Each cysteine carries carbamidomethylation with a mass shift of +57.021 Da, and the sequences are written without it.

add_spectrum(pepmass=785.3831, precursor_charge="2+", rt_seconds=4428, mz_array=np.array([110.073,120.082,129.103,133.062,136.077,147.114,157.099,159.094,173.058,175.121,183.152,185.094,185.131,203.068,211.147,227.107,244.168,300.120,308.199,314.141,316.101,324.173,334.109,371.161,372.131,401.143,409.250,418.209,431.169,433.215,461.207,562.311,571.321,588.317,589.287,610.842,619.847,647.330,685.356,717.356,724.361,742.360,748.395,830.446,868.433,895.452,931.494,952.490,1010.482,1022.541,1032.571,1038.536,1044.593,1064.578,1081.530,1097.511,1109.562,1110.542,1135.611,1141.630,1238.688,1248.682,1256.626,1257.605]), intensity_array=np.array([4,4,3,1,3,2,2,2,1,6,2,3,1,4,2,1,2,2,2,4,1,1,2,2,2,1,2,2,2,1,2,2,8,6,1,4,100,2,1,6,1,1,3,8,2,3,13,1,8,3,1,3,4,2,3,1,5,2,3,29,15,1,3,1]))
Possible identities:
#1 SPEFVDFTAQCLR (prob. 0.90)
Error: +14.2 ppm
Source protein: Dual specificity mitogen-activated protein kinase kinase 3 (MAP2K3, P46734)
Precursor neutral mass: 1568.752 Da
Cleavage: one end was not made by the enzyme
Order taken from the database: S1-P2, A9-L12
Labelled peaks: {"immonium F": 120.08, "a2": 157.10, "y1": 175.12, "b2": 185.09, "b3": 314.14, "a4": 433.22, "b4": 461.21, "y5": 647.33, "y6": 748.40, "y7": 895.45, "y8": 1010.48, "y9": 1109.56, "y10": 1256.63}

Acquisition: The material is from Homo sapiens. The sample: strain: HK-2; material: cells; treatment: sodium oxalate. The protease used was trypsin. Fragmentation was carried out by HCD, with Q Exactive as the instrument.